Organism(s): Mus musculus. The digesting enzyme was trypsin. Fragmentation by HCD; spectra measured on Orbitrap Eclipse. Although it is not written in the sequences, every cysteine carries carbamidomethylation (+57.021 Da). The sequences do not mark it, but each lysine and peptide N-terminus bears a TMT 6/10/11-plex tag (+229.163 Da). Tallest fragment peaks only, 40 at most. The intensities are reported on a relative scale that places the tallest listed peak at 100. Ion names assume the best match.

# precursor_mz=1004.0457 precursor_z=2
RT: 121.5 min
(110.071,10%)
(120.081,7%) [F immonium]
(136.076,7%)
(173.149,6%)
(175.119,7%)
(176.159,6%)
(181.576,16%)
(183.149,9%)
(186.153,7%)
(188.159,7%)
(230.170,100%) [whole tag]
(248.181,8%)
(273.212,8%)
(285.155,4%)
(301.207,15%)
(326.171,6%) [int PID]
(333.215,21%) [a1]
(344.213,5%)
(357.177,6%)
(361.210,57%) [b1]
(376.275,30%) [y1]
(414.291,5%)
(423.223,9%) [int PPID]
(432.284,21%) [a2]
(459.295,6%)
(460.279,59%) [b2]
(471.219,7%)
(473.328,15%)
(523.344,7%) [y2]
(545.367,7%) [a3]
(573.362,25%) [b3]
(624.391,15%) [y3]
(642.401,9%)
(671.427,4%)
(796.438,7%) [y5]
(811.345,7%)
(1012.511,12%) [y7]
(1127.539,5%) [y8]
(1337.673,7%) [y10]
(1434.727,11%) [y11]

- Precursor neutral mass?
  2006.077 Da = 2 × (m/z − 1.00728).

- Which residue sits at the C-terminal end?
  It is lysine (K).

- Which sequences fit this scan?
  MVLPPIDSEGDTFK
Chance of being right: 0.99
Next best: none in contention

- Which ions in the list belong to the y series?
  y1, y2, y3, y5, y7, y8, y10 and y11.